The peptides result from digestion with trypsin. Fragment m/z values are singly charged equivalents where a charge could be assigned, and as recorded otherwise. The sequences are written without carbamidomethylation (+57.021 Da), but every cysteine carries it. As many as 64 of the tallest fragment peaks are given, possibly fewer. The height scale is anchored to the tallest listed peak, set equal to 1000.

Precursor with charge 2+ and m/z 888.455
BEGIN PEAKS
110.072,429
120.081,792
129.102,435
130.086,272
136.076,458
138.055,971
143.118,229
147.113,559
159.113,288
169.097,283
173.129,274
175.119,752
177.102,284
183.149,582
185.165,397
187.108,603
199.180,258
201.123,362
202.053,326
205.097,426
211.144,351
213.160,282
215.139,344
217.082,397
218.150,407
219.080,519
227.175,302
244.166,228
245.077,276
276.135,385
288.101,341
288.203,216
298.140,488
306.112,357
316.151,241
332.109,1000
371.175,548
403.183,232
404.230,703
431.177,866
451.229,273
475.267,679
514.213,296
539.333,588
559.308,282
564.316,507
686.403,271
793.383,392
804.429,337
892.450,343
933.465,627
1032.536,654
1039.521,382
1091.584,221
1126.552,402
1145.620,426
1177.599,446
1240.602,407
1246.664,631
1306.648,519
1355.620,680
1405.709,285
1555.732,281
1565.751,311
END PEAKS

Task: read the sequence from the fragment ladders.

The 2+ precursor ion, m/z 888.455, has neutral mass 1774.895 Da.

In the y series, reading runs from the C-terminus and begins at water plus a proton (19.018):
y1 147.113: +128.095 = K
y2 218.150: +71.037 = A
y3 404.230: +186.080 = W
y4 475.267: +71.037 = A
y ion 804.429: +329.162 = an unresolved gap
y ion 933.465: +129.036 = E
y ion 1032.536: +99.071 = V
y ion 1145.620: +113.084 = L/I
y ion 1246.664: +101.044 = T
How far from the last y ion to MH+? 529.24 = an unresolved gap

b ions: N-terminus first, starting mass one proton (1.007):
b2 187.108: +186.101 = a gap (could be S + V, in either order)
b3 316.151: +129.043 = E
b4 431.177: +115.026 = D

Given the precursor mass, the b ion at 431.177 and the y ion at 1246.664 break bonds that are 99.07 apart: V

Result: [186.101]EDVTLVE[329.162]AWAK, incomplete where a mass is shown. Any L could be I.

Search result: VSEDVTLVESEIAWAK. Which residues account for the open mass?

The gap of 186.101 is VS, calculated 186.100.
The gap of 329.162 is SEI, calculated 329.159.
Its calculated mass is 1774.899 Da, and the precursor gives 1774.895.

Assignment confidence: high
Fragment ions:
129.10 → y1-H2O
130.09 → y1-NH3
147.11 → y1
159.11 → a2
169.10 → b2-H2O
187.11 → b2
201.12 → y2-NH3
218.15 → y2
298.14 → b3-H2O
316.15 → b3
332.11 → SED internal
403.18 → a4
404.23 → y3
431.18 → b4
475.27 → y4
804.43 → y7
933.47 → y8
1032.54 → y9
1145.62 → y10
1246.66 → y11